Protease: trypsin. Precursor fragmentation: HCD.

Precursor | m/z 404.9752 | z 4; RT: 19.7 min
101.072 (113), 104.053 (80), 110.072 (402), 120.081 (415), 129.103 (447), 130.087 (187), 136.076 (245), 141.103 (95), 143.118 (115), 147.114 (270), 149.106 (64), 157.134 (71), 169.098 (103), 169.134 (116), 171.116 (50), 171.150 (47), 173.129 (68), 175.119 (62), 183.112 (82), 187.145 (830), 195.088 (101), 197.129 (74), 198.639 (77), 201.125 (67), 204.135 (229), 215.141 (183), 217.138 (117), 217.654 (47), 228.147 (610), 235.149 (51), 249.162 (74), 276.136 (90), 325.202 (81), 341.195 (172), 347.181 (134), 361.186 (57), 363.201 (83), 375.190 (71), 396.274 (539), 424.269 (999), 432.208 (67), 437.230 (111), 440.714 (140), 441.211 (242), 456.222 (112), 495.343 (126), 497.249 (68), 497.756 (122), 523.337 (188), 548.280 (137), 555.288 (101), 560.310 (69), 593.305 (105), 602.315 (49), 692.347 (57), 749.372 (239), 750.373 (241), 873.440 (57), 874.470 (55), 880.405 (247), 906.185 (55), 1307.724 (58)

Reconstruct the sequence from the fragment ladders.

The neutral mass of the precursor (m/z 404.9752, 4+) is 1615.872 Da.

The y-ion series, read from the C-terminus, with a start of 19.018 (water plus a proton):
y1 147.114: +128.096 = K
y2 204.135: +57.021 = G
y3 341.195: +137.060 = H
y4 456.222: +115.027 = D
y5 555.288: +99.066 = V
y6 692.347: +137.059 = H
y7 749.372: +57.025 = G
y8 880.405: +131.033 = M
The gap from the last y ion to the whole peptide (MH+) is 736.47, which corresponds to a gap that this step does not resolve

b ions, from the N-terminus, starting at a proton (1.007):
b2 228.147: +227.140 = possibly A + R, or L/I + N, or Q + V (order not shown)
b3 325.202: +97.055 = P
b4 424.269: +99.067 = V
b5 523.337: +99.068 = V

From b 523.337, y 880.405 and the neutral mass: 214.14 = possibly L/I + T (order not shown)

Partial sequence: [227.140]PVV[214.14]MGHVDHGK.

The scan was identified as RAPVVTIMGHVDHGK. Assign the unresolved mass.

227.140: RA, 227.138 by calculation
214.14: TI, 214.132 by calculation
Peptide mass: 1615.862 Da (calculated).

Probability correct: 99%
Labelled peaks: imm. M (104.053), imm. H (110.072), y(1)-H2O+ (129.103), y(1)-NH3+ (130.087), internal-AP-CO (141.103), y(1)+ (147.114), internal-AP (169.098), internal-PV-CO (169.134), internal-VT-CO (173.129), internal-VT-H2O (183.112), internal-TI-CO (187.145), internal-GH (195.088), internal-PV (197.129), internal-VT (201.125), y(2)+ (204.135), internal-TI (215.141), b(2)+ (228.147), b(3)+ (325.202), y(3)+ (341.195), y(7)++ (375.190), a(4)+ (396.274), b(4)+ (424.269), y(8)++ (440.714), y(4)+ (456.222), a(5)+ (495.343), y(9)++ (497.249), b(5)+ (523.337), y(5)+ (555.288), y(6)+ (692.347), y(7)+ (749.372), y(8)+ (880.405)